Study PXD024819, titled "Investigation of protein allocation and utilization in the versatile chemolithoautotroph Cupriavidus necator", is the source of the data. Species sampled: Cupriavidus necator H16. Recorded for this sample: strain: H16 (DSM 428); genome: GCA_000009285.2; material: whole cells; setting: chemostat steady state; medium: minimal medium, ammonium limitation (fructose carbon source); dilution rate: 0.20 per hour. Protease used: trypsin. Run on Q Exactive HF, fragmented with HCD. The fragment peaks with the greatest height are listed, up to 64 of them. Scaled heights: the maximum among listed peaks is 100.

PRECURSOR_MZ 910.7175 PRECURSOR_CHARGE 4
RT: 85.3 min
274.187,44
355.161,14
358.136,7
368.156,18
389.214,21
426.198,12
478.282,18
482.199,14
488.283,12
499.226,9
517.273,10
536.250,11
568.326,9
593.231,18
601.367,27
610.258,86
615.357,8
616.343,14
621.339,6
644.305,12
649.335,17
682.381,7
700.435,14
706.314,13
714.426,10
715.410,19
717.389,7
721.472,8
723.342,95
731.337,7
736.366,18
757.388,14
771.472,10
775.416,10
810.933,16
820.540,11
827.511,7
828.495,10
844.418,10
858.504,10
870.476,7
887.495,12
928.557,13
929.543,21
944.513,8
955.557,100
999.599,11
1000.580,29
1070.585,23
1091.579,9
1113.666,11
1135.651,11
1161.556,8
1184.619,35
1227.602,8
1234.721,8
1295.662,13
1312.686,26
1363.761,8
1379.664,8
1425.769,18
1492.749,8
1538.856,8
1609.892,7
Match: [Gln->pyro-Glu]-QQQNQLPYFGALSPQEAFALLQNDPSAVLVDVR
ID confidence: secure, 99%
Elemental formula: C164H251N43O51; Precursor error: +1.1 ppm; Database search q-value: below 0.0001; Taxon: Cupriavidus necator; Precursor neutral mass: 3638.841 Da; Order taken from the database: Q1-Q3, P7-S13, P14-F18, V32-R33
Assigned peaks:
274.187,y2
355.161,int. PQE
358.136,int. QND
368.156,b3
389.214,y3
426.198,int. PQEA
478.282,y9(2+)
482.199,b4
488.283,y4
499.226,int. QQNQ
536.250,int. PYFGA
593.231,b5-NH3
601.367,y5
610.258,b5
644.305,int. PQEAFA
649.335,int. PYFGAL
700.435,y6
706.314,b6-NH3
723.342,b6
771.472,y7
858.504,y8
870.476,y16-NH3(2+)
955.557,y9
1070.585,y10
1091.579,y20(2+)
1184.619,y11
1295.662,y12-NH3
1312.686,y12
1425.769,y13
1538.856,y14
1609.892,y15